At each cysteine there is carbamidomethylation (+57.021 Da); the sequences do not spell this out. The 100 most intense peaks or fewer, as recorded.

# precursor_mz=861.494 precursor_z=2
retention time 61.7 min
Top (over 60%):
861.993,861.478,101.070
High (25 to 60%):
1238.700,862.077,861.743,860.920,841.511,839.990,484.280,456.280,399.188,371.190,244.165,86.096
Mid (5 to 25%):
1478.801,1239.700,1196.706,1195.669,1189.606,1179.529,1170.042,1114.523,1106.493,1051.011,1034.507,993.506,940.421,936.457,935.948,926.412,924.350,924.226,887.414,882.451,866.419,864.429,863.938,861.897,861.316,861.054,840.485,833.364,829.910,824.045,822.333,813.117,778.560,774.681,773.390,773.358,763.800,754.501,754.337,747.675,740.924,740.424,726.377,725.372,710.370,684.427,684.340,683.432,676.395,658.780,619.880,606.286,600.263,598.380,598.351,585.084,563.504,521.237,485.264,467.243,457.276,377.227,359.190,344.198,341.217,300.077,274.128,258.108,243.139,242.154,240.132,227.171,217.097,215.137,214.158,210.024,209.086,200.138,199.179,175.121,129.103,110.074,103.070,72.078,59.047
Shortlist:
1. LEQLPEK(+43.01)SAGGVLLPK	tentative
Neutral mass: 1720.973 Da
What each peak is: 244.17 (y2); 683.43 (y7); 841.51 (y9); 1238.70 (y12); 676.40 (y13(2+)); 740.42 (y14(2+)); 371.19 (b3); 484.28 (b4); 710.37 (b6); 1478.80 (b14); 129.10 (y1-H2O); 467.24 (b4-NH3); 864.43 (b7-NH3); 215.14 (a2); 456.28 (a4); 72.08 (imm V); 86.10 (imm L/I); 101.07 (imm Q); 740.92 (y14(2+) iso1); 1239.70 (y12 iso1)

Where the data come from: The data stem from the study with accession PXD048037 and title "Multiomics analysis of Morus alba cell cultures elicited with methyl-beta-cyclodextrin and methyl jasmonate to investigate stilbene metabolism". Species: Morus alba. Conditions of this sample: material: suspension culture cells; extract: total protein, phenol extraction, tryptic digest. Proteins were cut into peptides with trypsin. Fragmentation was carried out by CID, with 6550 iFunnel Q-TOF LC/MS as the instrument.